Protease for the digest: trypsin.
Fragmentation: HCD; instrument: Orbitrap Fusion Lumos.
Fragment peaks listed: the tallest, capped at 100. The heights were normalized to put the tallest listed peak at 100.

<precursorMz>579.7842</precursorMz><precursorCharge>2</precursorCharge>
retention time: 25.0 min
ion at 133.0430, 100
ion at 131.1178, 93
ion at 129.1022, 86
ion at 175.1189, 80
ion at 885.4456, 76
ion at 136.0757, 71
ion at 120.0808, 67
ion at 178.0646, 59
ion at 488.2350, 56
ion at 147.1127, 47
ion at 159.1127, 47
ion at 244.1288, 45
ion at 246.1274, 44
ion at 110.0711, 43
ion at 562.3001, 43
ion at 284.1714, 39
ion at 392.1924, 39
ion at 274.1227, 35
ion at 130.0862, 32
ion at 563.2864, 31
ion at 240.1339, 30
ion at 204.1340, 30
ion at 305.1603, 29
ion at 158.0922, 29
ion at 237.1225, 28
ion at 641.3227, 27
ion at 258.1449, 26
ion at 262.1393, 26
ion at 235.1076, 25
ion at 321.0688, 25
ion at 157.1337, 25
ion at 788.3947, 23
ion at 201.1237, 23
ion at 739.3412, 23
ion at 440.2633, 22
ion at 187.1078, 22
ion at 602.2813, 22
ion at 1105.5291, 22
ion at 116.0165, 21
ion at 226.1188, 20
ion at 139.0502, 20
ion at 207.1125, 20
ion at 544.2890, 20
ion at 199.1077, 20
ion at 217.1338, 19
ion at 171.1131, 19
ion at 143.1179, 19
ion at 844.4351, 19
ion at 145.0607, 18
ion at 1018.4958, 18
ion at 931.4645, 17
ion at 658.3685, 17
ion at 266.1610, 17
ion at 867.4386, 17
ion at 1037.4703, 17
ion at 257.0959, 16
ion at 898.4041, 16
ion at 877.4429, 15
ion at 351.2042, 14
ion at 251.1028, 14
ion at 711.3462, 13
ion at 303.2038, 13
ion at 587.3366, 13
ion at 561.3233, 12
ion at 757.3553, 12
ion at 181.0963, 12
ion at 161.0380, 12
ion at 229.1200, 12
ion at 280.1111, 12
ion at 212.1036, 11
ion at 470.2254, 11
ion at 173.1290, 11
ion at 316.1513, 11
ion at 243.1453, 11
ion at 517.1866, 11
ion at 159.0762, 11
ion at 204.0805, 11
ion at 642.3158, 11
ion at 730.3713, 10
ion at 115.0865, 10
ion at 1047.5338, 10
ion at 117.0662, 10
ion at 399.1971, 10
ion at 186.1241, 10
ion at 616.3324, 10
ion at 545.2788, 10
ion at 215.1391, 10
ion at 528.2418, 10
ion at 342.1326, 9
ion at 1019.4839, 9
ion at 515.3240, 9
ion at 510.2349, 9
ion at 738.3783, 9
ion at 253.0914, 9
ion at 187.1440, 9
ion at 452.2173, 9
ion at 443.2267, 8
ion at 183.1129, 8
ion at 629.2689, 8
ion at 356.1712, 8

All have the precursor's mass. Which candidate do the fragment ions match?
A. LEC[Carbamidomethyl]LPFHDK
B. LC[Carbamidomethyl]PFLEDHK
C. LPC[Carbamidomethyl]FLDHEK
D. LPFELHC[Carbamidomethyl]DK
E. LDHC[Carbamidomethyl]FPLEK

B - LC[Carbamidomethyl]PFLEDHK.

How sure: 0.99
Ions assigned: immonium H = 110.0711 | immonium F = 120.0808 | y1-H2O = 129.1022 | y1-NH3 = 130.0862 | immonium C(cam) = 133.0430 | y1 = 147.1127 | a2 = 246.1274 | y2-H2O = 266.1610 | b2 = 274.1227 | y2 = 284.1714 | y3 = 399.1971 | y7++ = 443.2267 | y4-H2O = 510.2349 | y4 = 528.2418 | internal-PFLED = 602.2813 | y5 = 641.3227 | internal-PFLEDH = 739.3412 | y6 = 788.3947 | y7-H2O = 867.4386 | y7 = 885.4456